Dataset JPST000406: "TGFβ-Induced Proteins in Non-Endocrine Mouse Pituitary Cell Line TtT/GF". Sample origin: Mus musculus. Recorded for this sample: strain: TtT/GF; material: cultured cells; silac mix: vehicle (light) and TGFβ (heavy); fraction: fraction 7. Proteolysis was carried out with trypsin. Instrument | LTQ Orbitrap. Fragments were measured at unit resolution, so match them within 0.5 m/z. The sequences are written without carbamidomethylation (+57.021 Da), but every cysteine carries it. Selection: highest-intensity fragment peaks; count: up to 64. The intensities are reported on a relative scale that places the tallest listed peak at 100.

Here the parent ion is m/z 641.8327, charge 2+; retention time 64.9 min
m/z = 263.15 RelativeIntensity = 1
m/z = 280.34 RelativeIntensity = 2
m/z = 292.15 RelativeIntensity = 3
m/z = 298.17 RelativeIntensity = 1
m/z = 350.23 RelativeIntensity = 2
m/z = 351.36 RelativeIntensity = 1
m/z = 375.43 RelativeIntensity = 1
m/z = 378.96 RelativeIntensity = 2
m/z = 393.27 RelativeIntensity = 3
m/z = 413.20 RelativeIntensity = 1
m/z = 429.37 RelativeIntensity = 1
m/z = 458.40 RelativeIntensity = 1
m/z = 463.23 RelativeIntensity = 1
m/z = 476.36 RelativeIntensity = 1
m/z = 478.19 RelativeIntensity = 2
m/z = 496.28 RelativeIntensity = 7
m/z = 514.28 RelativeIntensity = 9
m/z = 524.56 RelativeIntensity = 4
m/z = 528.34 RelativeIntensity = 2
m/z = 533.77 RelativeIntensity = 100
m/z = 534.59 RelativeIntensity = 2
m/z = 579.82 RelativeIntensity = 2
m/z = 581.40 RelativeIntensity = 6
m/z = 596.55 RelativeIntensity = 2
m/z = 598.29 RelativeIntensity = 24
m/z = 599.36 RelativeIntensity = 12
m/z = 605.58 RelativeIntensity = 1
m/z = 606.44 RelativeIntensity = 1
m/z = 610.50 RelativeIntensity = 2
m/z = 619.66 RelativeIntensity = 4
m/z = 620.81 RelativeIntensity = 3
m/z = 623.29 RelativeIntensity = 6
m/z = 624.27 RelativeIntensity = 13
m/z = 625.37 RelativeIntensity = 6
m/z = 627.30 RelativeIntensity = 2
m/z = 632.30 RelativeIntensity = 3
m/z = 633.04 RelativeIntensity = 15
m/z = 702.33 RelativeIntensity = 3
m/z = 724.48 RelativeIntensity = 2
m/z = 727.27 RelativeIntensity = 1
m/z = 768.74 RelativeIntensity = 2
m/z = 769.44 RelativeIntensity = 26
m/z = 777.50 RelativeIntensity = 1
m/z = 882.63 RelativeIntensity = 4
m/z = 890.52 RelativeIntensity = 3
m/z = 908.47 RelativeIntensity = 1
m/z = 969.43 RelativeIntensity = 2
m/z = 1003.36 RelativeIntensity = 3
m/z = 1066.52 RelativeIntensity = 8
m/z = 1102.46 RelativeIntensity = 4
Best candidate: TDPSIMGGMIVR[+6.0201]
Certainty: 0.99
Next best: none
Mods: a heavy SILAC label on R12; Mass error: -0.6 ppm; Explained intensity: 64%; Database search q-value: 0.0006; Protein's organism: Mus musculus; Neutral mass: 1281.651 Da
Explained peaks:
m/z = 263.15 RelativeIntensity = 1 ann = unknown
m/z = 280.34 RelativeIntensity = 2 ann = y2
m/z = 292.15 RelativeIntensity = 3 ann = unknown
m/z = 298.17 RelativeIntensity = 1 ann = unknown
m/z = 350.23 RelativeIntensity = 2 ann = unknown
m/z = 351.36 RelativeIntensity = 1 ann = unknown
m/z = 375.43 RelativeIntensity = 1 ann = unknown
m/z = 378.96 RelativeIntensity = 2 ann = unknown
m/z = 393.27 RelativeIntensity = 3 ann = y3
m/z = 413.20 RelativeIntensity = 1 ann = unknown
m/z = 429.37 RelativeIntensity = 1 ann = unknown
m/z = 458.40 RelativeIntensity = 1 ann = unknown
m/z = 463.23 RelativeIntensity = 1 ann = unknown
m/z = 476.36 RelativeIntensity = 1 ann = unknown
m/z = 478.19 RelativeIntensity = 2 ann = unknown
m/z = 496.28 RelativeIntensity = 7 ann = b5-18
m/z = 514.28 RelativeIntensity = 9 ann = b5
m/z = 524.56 RelativeIntensity = 4 ann = y4
m/z = 528.34 RelativeIntensity = 2 ann = unknown
m/z = 533.77 RelativeIntensity = 100 ann = y10(2+)
m/z = 534.59 RelativeIntensity = 2 ann = unknown
m/z = 579.82 RelativeIntensity = 2 ann = unknown
m/z = 581.40 RelativeIntensity = 6 ann = y5
m/z = 596.55 RelativeIntensity = 2 ann = unknown
m/z = 598.29 RelativeIntensity = 24 ann = unknown
m/z = 599.36 RelativeIntensity = 12 ann = unknown
m/z = 605.58 RelativeIntensity = 1 ann = unknown
m/z = 606.44 RelativeIntensity = 1 ann = unknown
m/z = 610.50 RelativeIntensity = 2 ann = unknown
m/z = 619.66 RelativeIntensity = 4 ann = unknown
m/z = 620.81 RelativeIntensity = 3 ann = unknown
m/z = 623.29 RelativeIntensity = 6 ann = unknown
m/z = 624.27 RelativeIntensity = 13 ann = unknown
m/z = 625.37 RelativeIntensity = 6 ann = unknown
m/z = 627.30 RelativeIntensity = 2 ann = b6-18
m/z = 632.30 RelativeIntensity = 3 ann = unknown
m/z = 633.04 RelativeIntensity = 15 ann = precursor-18(2+)
m/z = 702.33 RelativeIntensity = 3 ann = b7
m/z = 724.48 RelativeIntensity = 2 ann = unknown
m/z = 727.27 RelativeIntensity = 1 ann = unknown
m/z = 768.74 RelativeIntensity = 2 ann = unknown
m/z = 769.44 RelativeIntensity = 26 ann = y7
m/z = 777.50 RelativeIntensity = 1 ann = unknown
m/z = 882.63 RelativeIntensity = 4 ann = y8
m/z = 890.52 RelativeIntensity = 3 ann = b9
m/z = 908.47 RelativeIntensity = 1 ann = unknown
m/z = 969.43 RelativeIntensity = 2 ann = y9
m/z = 1003.36 RelativeIntensity = 3 ann = b10
m/z = 1066.52 RelativeIntensity = 8 ann = y10
m/z = 1102.46 RelativeIntensity = 4 ann = b11